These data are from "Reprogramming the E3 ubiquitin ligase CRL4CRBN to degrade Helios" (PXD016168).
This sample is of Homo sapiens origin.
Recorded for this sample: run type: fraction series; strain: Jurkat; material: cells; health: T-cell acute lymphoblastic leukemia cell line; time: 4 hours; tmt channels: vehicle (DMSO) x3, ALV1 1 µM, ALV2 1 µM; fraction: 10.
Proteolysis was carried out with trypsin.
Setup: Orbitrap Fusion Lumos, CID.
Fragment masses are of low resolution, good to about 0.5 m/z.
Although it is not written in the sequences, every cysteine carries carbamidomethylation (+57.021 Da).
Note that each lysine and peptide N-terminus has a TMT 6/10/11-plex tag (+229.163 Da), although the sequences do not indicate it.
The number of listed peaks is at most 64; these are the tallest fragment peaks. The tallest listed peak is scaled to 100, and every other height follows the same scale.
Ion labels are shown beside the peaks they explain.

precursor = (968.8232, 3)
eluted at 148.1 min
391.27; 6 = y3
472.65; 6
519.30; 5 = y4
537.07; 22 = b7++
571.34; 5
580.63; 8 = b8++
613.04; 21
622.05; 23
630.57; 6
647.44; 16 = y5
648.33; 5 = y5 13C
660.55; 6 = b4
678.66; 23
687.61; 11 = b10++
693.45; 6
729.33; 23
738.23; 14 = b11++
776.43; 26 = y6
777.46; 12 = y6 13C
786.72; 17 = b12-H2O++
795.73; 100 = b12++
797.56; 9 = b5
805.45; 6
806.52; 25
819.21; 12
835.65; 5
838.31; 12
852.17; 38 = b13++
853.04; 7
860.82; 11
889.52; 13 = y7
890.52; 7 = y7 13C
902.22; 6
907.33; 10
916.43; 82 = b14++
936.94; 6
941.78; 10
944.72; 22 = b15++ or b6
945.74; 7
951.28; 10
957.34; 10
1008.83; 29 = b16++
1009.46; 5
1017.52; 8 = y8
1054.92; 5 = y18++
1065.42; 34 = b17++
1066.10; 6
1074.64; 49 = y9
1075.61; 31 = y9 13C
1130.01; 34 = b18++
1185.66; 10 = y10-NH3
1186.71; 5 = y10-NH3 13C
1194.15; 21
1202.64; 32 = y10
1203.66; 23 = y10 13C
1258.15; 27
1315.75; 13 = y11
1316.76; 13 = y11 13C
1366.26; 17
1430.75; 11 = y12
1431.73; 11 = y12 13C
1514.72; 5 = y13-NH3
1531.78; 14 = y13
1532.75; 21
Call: EITSHFQSTLTDIQGQIEQQSER
Confidence: 99%
Modified residues: only the fixed ones
Precursor error: +0.5 ppm
Bond coverage: 15 of 22
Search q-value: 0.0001
Protein: Beta-taxilin (TXLNB, Q8N3L3)
Position in protein: 245-267
Protein's organism: Homo sapiens
Order not fixed by the main ion series: E1-S4, F6-Q7, T9-L10, S21-R23